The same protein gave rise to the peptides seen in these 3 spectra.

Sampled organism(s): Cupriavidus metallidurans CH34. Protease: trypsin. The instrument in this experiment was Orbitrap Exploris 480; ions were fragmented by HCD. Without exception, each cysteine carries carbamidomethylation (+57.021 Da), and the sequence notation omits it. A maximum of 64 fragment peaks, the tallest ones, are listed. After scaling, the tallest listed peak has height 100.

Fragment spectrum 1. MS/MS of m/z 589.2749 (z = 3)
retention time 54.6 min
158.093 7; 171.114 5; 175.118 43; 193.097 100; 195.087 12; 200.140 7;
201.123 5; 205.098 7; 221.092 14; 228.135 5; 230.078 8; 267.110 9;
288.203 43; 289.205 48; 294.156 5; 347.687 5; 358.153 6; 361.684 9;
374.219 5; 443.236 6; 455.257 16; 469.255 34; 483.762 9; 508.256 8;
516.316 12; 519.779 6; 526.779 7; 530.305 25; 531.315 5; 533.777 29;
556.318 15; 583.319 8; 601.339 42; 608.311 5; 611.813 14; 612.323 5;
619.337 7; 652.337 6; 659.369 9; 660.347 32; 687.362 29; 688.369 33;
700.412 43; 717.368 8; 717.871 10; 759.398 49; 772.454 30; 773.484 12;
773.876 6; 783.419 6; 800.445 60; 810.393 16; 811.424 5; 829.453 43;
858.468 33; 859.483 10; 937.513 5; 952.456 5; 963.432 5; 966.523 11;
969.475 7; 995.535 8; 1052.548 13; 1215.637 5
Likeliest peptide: GYNDTYGHVAGDEVLR
Probability correct: 99%
Ions assigned: 175.118 [y1] | 288.203 [y2] | 516.316 [y4] | 688.369 [y6] | 759.398 [y7] | 858.468 [y8] | 995.535 [y9] | 1052.548 [y10] | 526.779 [y10^2+] | 608.311 [y11^2+] | 221.092 [b2] | 158.093 [y1-NH3] | 193.097 [a2] | 228.135 [int. VAG] | 294.156 [int. GHV] | 358.153 [int. YGH]
Likely co-fragmented peptide: RGTQLMLHEVAGVGAAR, charge 3, m/z 589.32; its peaks: 443.236 [b4] | 530.305 [y6] | 556.318 [b5] | 601.339 [y7] | 687.362 [b6] | 700.412 [y8] | 800.445 [b7] | 829.453 [y9]

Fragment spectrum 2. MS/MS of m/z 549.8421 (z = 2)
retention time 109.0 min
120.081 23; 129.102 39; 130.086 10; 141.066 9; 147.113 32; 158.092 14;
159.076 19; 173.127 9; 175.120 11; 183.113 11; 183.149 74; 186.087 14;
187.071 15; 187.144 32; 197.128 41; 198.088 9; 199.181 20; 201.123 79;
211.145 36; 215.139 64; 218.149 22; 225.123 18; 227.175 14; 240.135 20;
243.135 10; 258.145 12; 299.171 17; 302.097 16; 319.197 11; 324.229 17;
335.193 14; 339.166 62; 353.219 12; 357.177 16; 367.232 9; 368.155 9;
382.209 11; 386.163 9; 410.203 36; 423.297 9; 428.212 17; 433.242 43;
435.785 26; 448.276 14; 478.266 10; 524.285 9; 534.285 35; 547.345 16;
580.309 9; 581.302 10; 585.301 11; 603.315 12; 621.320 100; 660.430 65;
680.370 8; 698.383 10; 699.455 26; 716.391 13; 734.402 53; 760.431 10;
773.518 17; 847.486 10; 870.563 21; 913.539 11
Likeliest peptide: DIPIIVLSTK
Probability correct: 99%
Ions assigned: 147.113 [y1] | 335.193 [y3] | 448.276 [y4] | 547.345 [y5] | 660.430 [y6] | 773.518 [y7] | 870.563 [y8] | 435.785 [y8^2+] | 129.102 [y1-H2O] | 130.086 [y1-NH3] | 201.123 [a2] | 324.229 [int. IPI] | 423.297 [int. PIIV]
Likely co-fragmented peptide: ELNALGVTLLSTGGTAK, charge 3, m/z 548.98; its peaks: 218.149 [y2] | 243.135 [b2] | 319.197 [y3] | 357.177 [b3] | 428.212 [b4] | 433.242 [y5] | 534.285 [y6] | 621.320 [y7] | 734.402 [y8] | 847.486 [y9]

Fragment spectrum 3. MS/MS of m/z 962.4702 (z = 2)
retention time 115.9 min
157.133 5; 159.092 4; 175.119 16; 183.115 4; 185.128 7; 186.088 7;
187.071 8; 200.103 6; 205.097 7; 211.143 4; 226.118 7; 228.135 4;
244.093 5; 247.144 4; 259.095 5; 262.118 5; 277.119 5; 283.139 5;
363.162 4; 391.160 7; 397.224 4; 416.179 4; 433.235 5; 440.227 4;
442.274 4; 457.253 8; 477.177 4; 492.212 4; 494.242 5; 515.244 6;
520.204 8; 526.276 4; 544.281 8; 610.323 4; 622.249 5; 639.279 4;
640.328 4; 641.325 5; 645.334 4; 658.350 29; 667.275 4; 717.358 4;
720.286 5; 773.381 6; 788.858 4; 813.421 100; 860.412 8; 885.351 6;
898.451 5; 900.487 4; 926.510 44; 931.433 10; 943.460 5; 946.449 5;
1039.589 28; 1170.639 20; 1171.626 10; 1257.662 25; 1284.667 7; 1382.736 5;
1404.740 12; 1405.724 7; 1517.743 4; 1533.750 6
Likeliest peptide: FGGEEFSMILPATSPGGAR
Probability correct: 99%
Ions assigned: 175.119 [y1] | 457.253 [y5] | 544.281 [y6] | 645.334 [y7] | 813.421 [y9] | 926.510 [y10] | 1039.589 [y11] | 1170.639 [y12] | 1257.662 [y13] | 1404.740 [y14] | 1533.750 [y15] | 860.412 [y17^2+] | 205.097 [b2] | 262.118 [b3] | 391.160 [b4] | 520.204 [b5] | 667.275 [b6] | 885.351 [b8] | 440.227 [y5-NH3] | 526.276 [y6-H2O] | 492.212 [a5] | 639.279 [a6] | 186.088 [int. GGA] | 187.071 [int. GE] | 211.143 [int. LP] | 244.093 [int. GGE] | 277.119 [int. EF] | 283.139 [int. PGGA]
Likely co-fragmented peptide: ETNAVLKDPTMIAQMEALASDPQGGTAK, charge 3, m/z 963.15; its peaks: 416.179 [b4] | 515.244 [b5] | 658.350 [y7] | 773.381 [y8]

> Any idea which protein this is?
diguanylate cyclase (Rmet_3967, Q1LG91).

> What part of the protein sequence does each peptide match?
DIPIIVLSTK (92-101), GYNDTYGHVAGDEVLR (214-229), FGGEEFSMILPATSPGGAR (249-267).

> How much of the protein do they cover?
13% of the sequence (45 out of 335 residues).